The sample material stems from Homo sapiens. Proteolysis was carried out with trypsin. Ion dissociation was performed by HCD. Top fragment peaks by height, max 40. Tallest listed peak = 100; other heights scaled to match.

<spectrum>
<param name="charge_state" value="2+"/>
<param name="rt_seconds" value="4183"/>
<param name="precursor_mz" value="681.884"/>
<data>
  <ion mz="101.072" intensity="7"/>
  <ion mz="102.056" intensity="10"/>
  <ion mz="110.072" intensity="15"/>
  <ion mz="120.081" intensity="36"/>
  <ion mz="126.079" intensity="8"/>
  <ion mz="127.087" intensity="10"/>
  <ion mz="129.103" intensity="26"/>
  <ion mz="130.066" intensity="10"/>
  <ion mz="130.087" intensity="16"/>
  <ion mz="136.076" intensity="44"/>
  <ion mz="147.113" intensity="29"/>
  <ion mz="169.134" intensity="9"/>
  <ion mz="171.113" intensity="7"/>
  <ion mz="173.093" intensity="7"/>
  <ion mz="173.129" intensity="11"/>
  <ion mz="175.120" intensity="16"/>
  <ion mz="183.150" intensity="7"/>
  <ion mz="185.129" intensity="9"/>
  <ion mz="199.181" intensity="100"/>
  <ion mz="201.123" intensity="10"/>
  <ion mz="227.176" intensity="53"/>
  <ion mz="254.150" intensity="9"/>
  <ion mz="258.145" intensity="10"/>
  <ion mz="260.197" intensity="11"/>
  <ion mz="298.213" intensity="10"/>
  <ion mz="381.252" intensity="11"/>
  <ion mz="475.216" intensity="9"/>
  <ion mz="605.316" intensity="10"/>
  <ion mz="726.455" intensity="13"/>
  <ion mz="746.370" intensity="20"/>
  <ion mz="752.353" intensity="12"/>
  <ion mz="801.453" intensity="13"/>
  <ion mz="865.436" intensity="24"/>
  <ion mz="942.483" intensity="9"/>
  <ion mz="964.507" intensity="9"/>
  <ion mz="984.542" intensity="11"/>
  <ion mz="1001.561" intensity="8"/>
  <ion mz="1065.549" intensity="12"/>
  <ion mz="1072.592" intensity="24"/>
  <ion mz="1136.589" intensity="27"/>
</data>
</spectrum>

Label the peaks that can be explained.
147.113 y1 | 260.197 y2 | 605.316 y5 | 752.353 y6 | 865.436 y7 | 964.507 y8 | 1065.549 y9 | 1136.589 y10 | 227.176 b2 | 298.213 b3 | 129.103 y1-H2O | 130.087 y1-NH3 | 1072.592 y10-CH4SO | 381.252 b4-H2O | 199.181 a2 | 173.093 int. AT | 173.129 int. TV-CO | 185.129 int. IA | 201.123 int. TV | 102.056 E immonium

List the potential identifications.
IIATVLM[+15.9949]TEDIK
Conf.: 99%

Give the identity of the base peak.
The ion observed at m/z 199.181 is a2. It represents the first 2 residues (II), charge 1+, minus CO.

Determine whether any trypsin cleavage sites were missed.
No site was missed.

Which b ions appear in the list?
b2 and b3.